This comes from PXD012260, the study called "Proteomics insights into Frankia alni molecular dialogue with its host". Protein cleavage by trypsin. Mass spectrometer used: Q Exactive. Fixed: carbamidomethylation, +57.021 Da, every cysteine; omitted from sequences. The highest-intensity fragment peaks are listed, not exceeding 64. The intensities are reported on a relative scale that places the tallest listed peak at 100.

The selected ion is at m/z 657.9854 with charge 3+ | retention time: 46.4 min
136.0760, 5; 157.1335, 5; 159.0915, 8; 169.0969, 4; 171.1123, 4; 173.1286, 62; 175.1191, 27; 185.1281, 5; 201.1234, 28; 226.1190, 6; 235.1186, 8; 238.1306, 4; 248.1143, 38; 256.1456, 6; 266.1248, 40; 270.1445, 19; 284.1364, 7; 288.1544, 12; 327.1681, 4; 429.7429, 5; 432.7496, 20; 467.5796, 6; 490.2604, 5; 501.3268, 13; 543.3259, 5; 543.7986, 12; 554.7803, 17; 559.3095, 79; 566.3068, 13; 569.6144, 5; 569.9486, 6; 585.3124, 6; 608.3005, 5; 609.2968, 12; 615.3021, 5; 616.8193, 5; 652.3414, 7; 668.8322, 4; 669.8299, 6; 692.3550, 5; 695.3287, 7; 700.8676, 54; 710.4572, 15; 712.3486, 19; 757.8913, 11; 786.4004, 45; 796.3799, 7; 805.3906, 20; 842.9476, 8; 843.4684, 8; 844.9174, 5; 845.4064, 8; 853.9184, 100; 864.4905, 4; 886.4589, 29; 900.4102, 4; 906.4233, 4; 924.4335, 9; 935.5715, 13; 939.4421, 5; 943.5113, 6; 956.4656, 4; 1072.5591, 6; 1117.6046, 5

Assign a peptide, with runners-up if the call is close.
GAHPWSLDEDAARPFFR
Posterior probability: 0.99

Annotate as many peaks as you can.
  159.0915 imm W
  175.1191 y1
  238.1306 a3
  248.1143 b3-H2O
  266.1248 b3
  432.7496 y7++
  490.2604 y8++
  554.7803 y9++
  566.3068 y4
  569.6144 y14+++
  569.9486 y14+++ isotope
  615.3021 y15+++
  668.8322 y11++
  712.3486 y12++
  796.3799 y13-H2O++
  805.3906 y13++
  844.9174 y14-H2O++
  845.4064 y14-NH3++
  853.9184 y14++
  864.4905 y7
Probably co-isolated: RLEVVLPAGLGATSTSSASR, charge 3, m/z 658.03; its peaks: y6 608.3005, y7 695.3287, b6 710.4572, y10 924.4335, b9 935.5715